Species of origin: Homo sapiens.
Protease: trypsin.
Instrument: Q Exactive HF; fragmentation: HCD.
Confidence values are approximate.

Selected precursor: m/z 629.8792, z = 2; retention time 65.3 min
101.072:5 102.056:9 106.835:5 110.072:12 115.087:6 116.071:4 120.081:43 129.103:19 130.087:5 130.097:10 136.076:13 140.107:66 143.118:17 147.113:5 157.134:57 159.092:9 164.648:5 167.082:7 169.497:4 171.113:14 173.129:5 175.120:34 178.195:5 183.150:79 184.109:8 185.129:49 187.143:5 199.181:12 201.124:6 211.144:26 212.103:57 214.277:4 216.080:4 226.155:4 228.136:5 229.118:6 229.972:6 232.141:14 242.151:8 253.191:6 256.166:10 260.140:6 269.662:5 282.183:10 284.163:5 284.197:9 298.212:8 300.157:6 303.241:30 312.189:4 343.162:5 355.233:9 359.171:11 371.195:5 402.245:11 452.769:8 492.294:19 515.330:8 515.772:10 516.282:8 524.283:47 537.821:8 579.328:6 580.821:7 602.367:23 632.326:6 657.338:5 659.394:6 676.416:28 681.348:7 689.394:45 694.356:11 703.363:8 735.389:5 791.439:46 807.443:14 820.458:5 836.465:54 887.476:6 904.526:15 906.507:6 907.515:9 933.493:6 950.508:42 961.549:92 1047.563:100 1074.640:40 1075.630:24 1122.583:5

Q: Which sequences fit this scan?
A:
1. ALLGLDK(+56.03)FLGR - 90%

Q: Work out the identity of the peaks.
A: imm. F at 120.08, a2 at 157.13, y1 at 175.12, b2 at 185.13, y2 at 232.14, int LLG at 284.20, b3 at 298.21, b4 at 355.23, y7++ at 452.77, y4 at 492.29, y9++ at 537.82, y5-NH3 at 659.39, y5 at 676.42, y6 at 791.44, y7 at 904.53, y8 at 961.55, y9 at 1074.64

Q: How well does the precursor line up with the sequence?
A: The expected m/z is 629.8795, making the error -0.5 ppm.